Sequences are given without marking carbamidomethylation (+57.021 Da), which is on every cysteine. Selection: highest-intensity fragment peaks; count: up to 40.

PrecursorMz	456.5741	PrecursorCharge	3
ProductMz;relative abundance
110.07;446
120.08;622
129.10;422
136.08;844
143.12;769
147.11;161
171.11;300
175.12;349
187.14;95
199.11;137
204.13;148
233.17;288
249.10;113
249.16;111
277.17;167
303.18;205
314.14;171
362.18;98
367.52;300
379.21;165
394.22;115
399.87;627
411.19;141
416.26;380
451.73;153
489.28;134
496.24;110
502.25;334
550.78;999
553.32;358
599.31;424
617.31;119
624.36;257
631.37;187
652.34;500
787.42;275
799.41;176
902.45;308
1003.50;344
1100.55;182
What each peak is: 175.12 y1 | 303.18 y2 | 416.26 y3 | 553.32 y4 | 277.17 y4++ | 624.36 y5 | 787.42 y6 | 394.22 y6++ | 902.45 y7 | 451.73 y7++ | 1003.50 y8 | 502.25 y8++ | 1100.55 y9 | 550.78 y9++ | 367.52 y9+++ | 599.31 y10++ | 399.87 y10+++ | 171.11 b2 | 143.12 a2 | 199.11 int PT | 314.14 int PTD | 379.21 int HLQ | 411.19 int PPTD | 110.07 H immonium | 136.08 Y immonium
Top candidate: GLPPTDYAHLQR - 99%
Formula: C61H94N18O18
Calculated mass: 1366.6993 Da
Precursor mass error: +0.8 ppm
Intensity explained: 73%
Bond coverage: 10 of 11
Organism: Homo sapiens

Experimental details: The specimen is from Homo sapiens. The sample: material: bladder tissue; method: LC-MS/MS, Q Exactive HF. Proteolysis: trypsin. The peptide ions were fragmented by HCD.